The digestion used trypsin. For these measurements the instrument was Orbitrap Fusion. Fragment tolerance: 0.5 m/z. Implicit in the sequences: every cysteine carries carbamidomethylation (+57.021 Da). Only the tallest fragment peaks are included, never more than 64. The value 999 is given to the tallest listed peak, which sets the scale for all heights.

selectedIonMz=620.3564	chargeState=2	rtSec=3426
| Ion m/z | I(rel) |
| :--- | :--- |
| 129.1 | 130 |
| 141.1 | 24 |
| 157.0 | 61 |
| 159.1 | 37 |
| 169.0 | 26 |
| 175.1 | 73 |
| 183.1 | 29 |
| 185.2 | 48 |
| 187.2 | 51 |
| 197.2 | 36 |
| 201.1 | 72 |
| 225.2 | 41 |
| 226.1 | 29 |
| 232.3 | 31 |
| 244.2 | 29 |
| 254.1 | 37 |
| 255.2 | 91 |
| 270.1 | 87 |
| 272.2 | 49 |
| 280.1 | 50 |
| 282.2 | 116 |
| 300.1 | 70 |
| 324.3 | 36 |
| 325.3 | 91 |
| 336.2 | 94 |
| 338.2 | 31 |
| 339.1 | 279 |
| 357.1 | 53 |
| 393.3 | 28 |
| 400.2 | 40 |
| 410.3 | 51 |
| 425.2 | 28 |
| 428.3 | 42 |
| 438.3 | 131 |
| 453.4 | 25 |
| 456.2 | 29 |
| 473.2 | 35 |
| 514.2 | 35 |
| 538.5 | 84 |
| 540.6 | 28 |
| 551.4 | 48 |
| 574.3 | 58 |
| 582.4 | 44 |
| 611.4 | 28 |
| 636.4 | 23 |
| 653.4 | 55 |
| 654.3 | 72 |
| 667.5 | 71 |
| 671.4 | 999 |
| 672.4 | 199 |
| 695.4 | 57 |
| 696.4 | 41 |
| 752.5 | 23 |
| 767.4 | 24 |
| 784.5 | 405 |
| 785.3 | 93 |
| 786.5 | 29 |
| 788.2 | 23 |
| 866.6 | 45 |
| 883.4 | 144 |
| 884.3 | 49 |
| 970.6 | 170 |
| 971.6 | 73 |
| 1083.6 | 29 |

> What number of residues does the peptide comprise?
A total of 12 residues.

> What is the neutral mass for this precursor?
Result 1238.698 Da; calc: (m/z − 1.00728) × 2.

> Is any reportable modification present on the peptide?
No reportable modification.

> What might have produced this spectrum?
1) GVLSVLPTSNPR: 99%

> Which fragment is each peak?
m/z 129.1: a2
m/z 157.0: b2
m/z 175.1: y1
m/z 254.1: y2-H2O
m/z 255.2: y2-NH3
m/z 270.1: b3
m/z 272.2: y2
m/z 336.2: y6²⁺
m/z 339.1: b4-H2O
m/z 357.1: b4
m/z 428.3: a5
m/z 438.3: b5-H2O
m/z 473.2: y4
m/z 551.4: b6-H2O
m/z 574.3: y5
m/z 611.4: precursor-H2O²⁺
m/z 653.4: y6-H2O
m/z 654.3: y6-NH3
m/z 671.4: y6
m/z 672.4: y6+i
m/z 784.5: y7
m/z 785.3: y7+i
m/z 883.4: y8
m/z 884.3: y8+i
m/z 970.6: y9
m/z 971.6: y9+i
m/z 1083.6: y10

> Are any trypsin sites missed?
There are none.

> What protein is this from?
Succinate semialdehyde dehydrogenase (MSMEI_5386, I7G7Z8), residues 203 to 214.